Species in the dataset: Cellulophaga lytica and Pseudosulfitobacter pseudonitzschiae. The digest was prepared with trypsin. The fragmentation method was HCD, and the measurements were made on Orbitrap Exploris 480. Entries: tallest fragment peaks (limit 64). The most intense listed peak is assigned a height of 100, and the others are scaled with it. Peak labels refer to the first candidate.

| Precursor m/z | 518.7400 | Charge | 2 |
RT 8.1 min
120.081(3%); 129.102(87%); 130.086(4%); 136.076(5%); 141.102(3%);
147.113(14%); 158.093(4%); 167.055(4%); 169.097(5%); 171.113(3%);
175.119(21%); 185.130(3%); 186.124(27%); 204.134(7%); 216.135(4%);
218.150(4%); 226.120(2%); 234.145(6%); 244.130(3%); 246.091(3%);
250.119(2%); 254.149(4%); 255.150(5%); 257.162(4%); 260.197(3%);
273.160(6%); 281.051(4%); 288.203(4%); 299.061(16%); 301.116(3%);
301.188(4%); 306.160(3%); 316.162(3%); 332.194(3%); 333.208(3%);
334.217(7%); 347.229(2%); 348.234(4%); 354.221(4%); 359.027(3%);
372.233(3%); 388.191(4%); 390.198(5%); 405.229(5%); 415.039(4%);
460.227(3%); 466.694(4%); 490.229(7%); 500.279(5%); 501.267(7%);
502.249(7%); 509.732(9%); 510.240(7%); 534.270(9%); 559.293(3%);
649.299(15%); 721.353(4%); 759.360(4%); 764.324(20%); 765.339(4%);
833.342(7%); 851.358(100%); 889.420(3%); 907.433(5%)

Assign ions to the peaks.
175.119 = y1, 306.160 = y2, 405.229 = y3, 534.270 = y4, 649.299 = y5, 764.324 = y6, 851.358 = y7, 490.229 = y8++, 186.124 = b2, 158.093 = y1-NH3, 833.342 = y7-H2O, 169.097 = b2-NH3, 509.732 = prec-H2O++, 216.135 = int(KS)

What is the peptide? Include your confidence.
GKSDDEVMR (near certain, 99%)

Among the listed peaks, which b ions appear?
b2.

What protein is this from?
Glutamate dehydrogenase (Celly_1066, F0REU0, Cellulophaga lytica), residues 135 to 143.